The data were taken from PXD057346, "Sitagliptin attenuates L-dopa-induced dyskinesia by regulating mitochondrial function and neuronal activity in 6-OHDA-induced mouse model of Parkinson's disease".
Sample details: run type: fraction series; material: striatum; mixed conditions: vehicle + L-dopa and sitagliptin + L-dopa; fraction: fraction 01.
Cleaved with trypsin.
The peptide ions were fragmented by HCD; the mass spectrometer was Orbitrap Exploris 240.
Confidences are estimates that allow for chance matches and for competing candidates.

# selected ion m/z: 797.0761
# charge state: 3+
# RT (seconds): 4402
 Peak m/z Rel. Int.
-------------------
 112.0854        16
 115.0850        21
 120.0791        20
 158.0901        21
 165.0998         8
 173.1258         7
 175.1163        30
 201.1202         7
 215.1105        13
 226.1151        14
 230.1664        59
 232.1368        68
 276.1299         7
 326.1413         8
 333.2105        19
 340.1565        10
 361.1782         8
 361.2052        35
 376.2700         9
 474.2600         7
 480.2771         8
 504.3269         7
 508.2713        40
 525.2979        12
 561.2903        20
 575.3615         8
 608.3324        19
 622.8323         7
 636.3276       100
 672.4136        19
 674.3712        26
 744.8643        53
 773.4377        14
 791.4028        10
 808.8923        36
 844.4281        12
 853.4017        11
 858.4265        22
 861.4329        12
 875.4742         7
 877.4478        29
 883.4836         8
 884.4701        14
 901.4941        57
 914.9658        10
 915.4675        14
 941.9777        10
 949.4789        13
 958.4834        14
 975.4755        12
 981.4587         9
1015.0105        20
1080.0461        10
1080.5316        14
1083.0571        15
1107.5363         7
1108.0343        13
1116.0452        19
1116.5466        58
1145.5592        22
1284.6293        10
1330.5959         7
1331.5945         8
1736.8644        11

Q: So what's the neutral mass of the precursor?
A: A neutral mass of 2388.206 Da follows from (m/z − 1.00728) × 3.

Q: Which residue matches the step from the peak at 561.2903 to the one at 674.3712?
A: With a residue mass of 113.0841, leucine or isoleucine (L/I) matches the gap of 113.0809.

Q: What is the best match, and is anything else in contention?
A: [TMT6plex]-MFQPQNLREDQVLSLEGR (near certain)

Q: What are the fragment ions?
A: 636.3276 b3, 232.1368 y2, 230.1664 whole tag, 901.4941 y8, 744.8643 b10++, 508.2713 b2, 808.8923 b11++, 361.2052 b1, 175.1163 y1, 877.4478 y15++, 674.3712 y6, 858.4265 b12++, 1145.5592 y10, 158.0901 y1-NH3, 1015.0105 y17++, 561.2903 y5, 120.0791 imm F, 333.2105 a1, 608.3324 a3, 112.0854 imm R-NH3, 226.1151 int QP, 773.4377 y7, 915.4675 b13++ iso1, 958.4834 b14++, 884.4701 y8-NH3, 215.1105 y2-NH3, 949.4789 b14-H2O++, 861.4329 b5, 975.4755 b6, 1736.8644 y15-NH3, 1284.6293 y11-NH3, 340.1565 int PQN, 791.4028 prec-NH3+++, 914.9658 b13++, 480.2771 a2, 361.1782 y3, 883.4836 y8-H2O, 622.8323 b8++, 276.1299 int FQ, 474.2600 y4, 173.1258 int LS-CO, 201.1202 int LS